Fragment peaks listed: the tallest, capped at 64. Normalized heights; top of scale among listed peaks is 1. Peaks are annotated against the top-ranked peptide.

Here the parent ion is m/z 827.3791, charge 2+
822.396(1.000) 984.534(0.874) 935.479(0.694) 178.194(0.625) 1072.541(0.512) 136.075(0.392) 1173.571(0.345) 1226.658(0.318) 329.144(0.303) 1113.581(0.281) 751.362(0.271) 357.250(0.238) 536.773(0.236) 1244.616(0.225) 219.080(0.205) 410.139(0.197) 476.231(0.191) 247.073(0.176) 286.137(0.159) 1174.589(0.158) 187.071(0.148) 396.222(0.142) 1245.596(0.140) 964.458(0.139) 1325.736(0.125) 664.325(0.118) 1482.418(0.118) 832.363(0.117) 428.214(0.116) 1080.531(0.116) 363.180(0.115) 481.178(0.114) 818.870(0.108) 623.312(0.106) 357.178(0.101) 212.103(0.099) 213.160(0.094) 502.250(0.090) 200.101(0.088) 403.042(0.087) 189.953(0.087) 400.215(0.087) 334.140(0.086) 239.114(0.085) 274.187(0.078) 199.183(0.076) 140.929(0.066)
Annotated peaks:
| m/z | ion |
|---|---|
| 363.180 | y3 |
| 664.325 | y6 |
| 751.362 | y7 |
| 822.396 | y8 |
| 935.479 | y9 |
| 1072.541 | y10 |
| 536.773 | y10 2+ |
| 1173.571 | y11 |
| 1244.616 | y12 |
| 247.073 | b2 |
| 410.139 | b3 |
| 481.178 | b4 |
| 832.363 | b7 |
| 219.080 | a2 |
| 818.870 | parent-NH3 2+ |
| 239.114 | internal TH |
| 136.075 | imm Y |
Top candidate: DMYATHLASGMLGMR (confidence 0.99)
Molecular formula: C69H112N20O21S3
Calculated monoisotopic mass: 1652.7473 Da
Matched intensity: 48%
Bonds covered: 9 of 14
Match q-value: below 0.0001
Source protein: Epididymis-specific alpha-mannosidase (MAN2B2, Q9Y2E5)
Location: 433-447
Organism: Homo sapiens

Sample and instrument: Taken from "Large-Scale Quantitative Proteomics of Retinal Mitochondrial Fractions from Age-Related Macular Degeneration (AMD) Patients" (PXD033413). Taxon: Homo sapiens. Sample details: material: retinal pigment epithelium, organelle-enriched fraction; clinical group: early AMD (Minnesota Grading System stage 2). The protein sample was treated with trypsin for digestion. Instrument | Orbitrap Fusion Lumos.